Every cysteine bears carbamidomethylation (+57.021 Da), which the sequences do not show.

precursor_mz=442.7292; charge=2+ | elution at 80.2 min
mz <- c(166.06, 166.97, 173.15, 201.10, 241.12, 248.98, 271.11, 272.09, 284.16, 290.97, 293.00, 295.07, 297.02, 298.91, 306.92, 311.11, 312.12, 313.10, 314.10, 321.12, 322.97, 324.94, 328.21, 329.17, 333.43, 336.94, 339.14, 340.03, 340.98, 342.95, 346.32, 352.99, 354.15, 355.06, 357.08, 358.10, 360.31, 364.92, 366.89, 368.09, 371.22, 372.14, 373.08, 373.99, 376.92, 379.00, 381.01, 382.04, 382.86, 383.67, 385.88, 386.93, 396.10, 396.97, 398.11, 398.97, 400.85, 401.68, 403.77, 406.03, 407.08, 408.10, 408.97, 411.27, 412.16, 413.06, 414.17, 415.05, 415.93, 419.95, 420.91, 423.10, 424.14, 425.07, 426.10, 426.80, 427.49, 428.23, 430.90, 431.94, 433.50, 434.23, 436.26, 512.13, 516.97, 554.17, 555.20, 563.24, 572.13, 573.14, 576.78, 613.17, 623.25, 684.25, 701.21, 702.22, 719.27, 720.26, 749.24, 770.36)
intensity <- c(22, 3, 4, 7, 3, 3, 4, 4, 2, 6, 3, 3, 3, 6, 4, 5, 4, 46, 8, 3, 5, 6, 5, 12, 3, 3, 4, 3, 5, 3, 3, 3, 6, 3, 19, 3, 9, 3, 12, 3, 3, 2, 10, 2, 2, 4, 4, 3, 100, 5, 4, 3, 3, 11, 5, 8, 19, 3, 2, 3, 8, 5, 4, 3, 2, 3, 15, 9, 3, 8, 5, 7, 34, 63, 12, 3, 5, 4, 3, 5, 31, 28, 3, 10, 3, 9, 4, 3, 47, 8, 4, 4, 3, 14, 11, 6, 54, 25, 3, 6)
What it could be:
1) TVATAQFF (near certain, 98%)
Calculated monoisotopic mass: 883.4440 Da; Precursor mass error: -0.1 ppm; Protein: Glucose-1-phosphatase (agp, P19926); Position in protein: 117-124; Organism: Escherichia coli; Neutral mass: 883.444 Da; Cleavage: one end was not made by the enzyme; Stretches of unproven order: T1-V2, A5-Q6
Fragment assignments: 166.06 = y1; 313.10 = y2; 512.13 = y4; 613.17 = y5; 684.25 = y6; 201.10 = b2; 373.08 = b4; 572.13 = b6; 719.27 = b7; 295.07 = y2-H2O; 423.10 = y3-H2O; 424.14 = y3-NH3; 554.17 = b6-H2O; 701.21 = b7-H2O; 433.50 = precursor-H2O 2+; 373.99 = b4 iso1; 573.14 = b6 iso1; 720.26 = b7 iso1

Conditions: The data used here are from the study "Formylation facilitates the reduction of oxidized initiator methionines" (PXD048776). The sample was sourced from Escherichia coli. Proteins were subjected to digestion with trypsin. The method of fragmentation was CID. Fragment tolerance: 0.5 m/z.